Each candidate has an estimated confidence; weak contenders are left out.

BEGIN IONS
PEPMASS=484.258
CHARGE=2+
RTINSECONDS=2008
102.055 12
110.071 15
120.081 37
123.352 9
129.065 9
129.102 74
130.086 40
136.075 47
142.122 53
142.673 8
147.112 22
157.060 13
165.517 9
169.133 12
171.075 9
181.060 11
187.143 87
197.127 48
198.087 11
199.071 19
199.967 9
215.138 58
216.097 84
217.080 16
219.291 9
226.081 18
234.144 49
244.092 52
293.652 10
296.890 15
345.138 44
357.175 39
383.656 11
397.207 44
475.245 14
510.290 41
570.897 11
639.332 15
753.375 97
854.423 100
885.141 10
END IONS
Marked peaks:
y1 147.11
y2 234.14
y3 397.21
y4 510.29
y5 639.33
y6 753.38
y7 854.42
b2 215.14
y1-H2O 129.10
y1-NH3 130.09
b2-H2O 197.13
a2 187.14
TN-H2O internal 198.09
TN internal 216.10
NE-H2O internal 226.08
NE internal 244.09
TNE internal 345.14
NEI internal 357.18
immonium E 102.06
immonium Y 136.08
Proposed peptides:
1. ITNEIYSK [0.99]
Chemical formula: C43H70N10O15
Matched intensity: 76%
Backbone bonds with an ion: 7 of 7
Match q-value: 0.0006
Protein: non-specific serine/threonine protein kinase (bma-unc-22, A0A0K0JSP5)
Location: 894-901
Organism: Brugia malayi

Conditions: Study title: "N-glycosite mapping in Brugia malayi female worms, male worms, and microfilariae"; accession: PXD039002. Species sampled: Brugia malayi. Conditions of this sample: material: whole worms; time: adult female; treatment: PNGase F deglycosylation in 18O water; extract: total tryptic peptides (no enrichment). Protease: trypsin. The peptide ions were fragmented by HCD; the mass spectrometer was Q Exactive.